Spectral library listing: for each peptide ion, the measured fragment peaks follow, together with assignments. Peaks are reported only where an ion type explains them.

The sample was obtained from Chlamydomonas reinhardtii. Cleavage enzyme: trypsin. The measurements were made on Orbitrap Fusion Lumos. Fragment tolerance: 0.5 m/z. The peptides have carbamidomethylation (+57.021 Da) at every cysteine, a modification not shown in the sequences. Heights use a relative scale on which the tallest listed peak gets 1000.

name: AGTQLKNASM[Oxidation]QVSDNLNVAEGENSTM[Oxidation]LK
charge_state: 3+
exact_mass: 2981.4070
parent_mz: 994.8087
peakList:
  212.2: 300  # b3-H2O
  230.1: 418  # b3
  298.2: 165  # y5 2+
  340.1: 393  # b4-H2O
  407.2: 352  # y3
  436.3: 220  # b9 2+
  453.2: 214  # b5-H2O
  471.3: 351  # b5
  508.4: 271  # y4
  573.9: 190  # b11 2+
  595.3: 238  # y5
  695.4: 205  # b7-H2O
  709.4: 309  # y6
  713.5: 318  # b7
  714.4: 176  # b7 isotope
  784.4: 526  # b8
  785.4: 235  # b8 isotope
  838.4: 348  # y7
  853.5: 249  # b9-H2O
  854.5: 282  # b9-NH3
  871.5: 235  # b9
  895.5: 522  # y8
  896.4: 217  # y8 isotope
  1018.5: 170  # b10
  1024.5: 222  # y9
  1077.5: 175  # y10-H2O
  1095.6: 1000  # y10
  1096.6: 532  # y10 isotope
  1146.6: 192  # b11
  1194.6: 218  # y11
  1308.6: 246  # y12
Assignment confidence: 0.99

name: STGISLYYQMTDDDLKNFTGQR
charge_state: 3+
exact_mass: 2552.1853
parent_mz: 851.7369
peakList:
  171.0: 373  # b2-H2O
  175.1: 542  # y1
  360.2: 817  # y3
  507.4: 321  # b9 2+
  655.3: 597  # y11 2+
  703.5: 416  # y17 3+
  705.4: 439  # y12 2+
  722.3: 1000  # y6 or b7
  770.9: 590  # y13 2+
  834.9: 355  # y14 2+
  916.5: 323  # y15 2+ or b16 2+
  963.5: 517  # y8
  998.1: 431  # y16 2+
  1045.5: 343  # y17-H2O 2+
  1078.6: 584  # y9
  1079.5: 338  # y9 isotope
  1098.5: 553  # y18 2+
  1308.6: 533  # y11
  1409.7: 482  # y12
  1540.7: 413  # y13
  1668.8: 350  # y14
Assignment confidence: 0.99

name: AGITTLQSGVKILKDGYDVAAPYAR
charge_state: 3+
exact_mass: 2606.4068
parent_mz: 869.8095
peakList:
  175.2: 562  # y1
  242.1: 437  # b3
  488.2: 312  # y4-H2O
  506.2: 828  # y4
  577.3: 404  # y5
  585.4: 492  # b12 2+
  594.0: 279  # y16 3+
  648.3: 907  # y6
  747.4: 1000  # y7
  862.4: 567  # y8
  1082.6: 778  # y10 or y20 2+
  1197.6: 636  # y11
  1438.7: 880  # y13
  1439.6: 286  # y13 isotope
  1551.9: 406  # y14
Assignment confidence: 0.99

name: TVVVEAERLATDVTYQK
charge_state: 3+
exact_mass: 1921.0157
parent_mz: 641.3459
peakList:
  173.2: 1000  # a2
  201.1: 352  # b2
  258.2: 125  # y2-NH3
  275.1: 114  # y2
  300.2: 115  # b3
  438.2: 87  # y3
  439.3: 28  # y3 isotope
  539.2: 88  # y4
  540.2: 24  # y4 isotope
  597.8: 27  # y10 2+
  638.4: 59  # y5
  692.3: 40  # b13 2+
  697.9: 25  # y12 2+
  753.4: 29  # y6
  762.4: 94  # y13 2+
  811.9: 121  # y14 2+
  854.4: 58  # y7
  861.5: 125  # y15 2+
  1266.7: 50  # b12-H2O
  1267.6: 33  # b12-H2O isotope
  1284.7: 59  # b12
  1285.7: 41  # b12 isotope
Assignment confidence: 0.99

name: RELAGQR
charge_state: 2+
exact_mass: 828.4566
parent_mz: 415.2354
peakList:
  175.0: 704  # y1
  286.1: 449  # b2
  382.3: 175  # b3-NH3
  406.3: 234  # prec-H2O 2+
  431.3: 203  # y4
  470.3: 894  # b4
  471.2: 201  # b4 isotope
  527.4: 720  # b5
  544.4: 1000  # y5
  545.3: 300  # y5 isotope
  673.2: 146  # y6
Assignment confidence: 0.95

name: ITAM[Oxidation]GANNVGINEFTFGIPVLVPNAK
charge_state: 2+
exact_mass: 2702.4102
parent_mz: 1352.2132
peakList:
  197.2: 141  # b2-H2O
  200.2: 33  # y2-H2O
  218.2: 48  # y2
  268.2: 51  # b3-H2O
  332.2: 57  # y3
  412.2: 79  # y4-NH3
  429.3: 1000  # y4
  430.2: 167  # y4 isotope
  433.3: 37  # b4
  511.3: 53  # y5-NH3
  528.3: 76  # y5
  533.2: 34  # a6
  543.3: 39  # b6-H2O
  675.3: 65  # b7
  772.3: 45  # b8-NH3
  789.4: 54  # b8
  837.5: 347  # y8
  838.6: 153  # y8 isotope
  888.4: 97  # b9
  1007.6: 34  # y10
  1816.0: 33  # y17
Assignment confidence: 0.99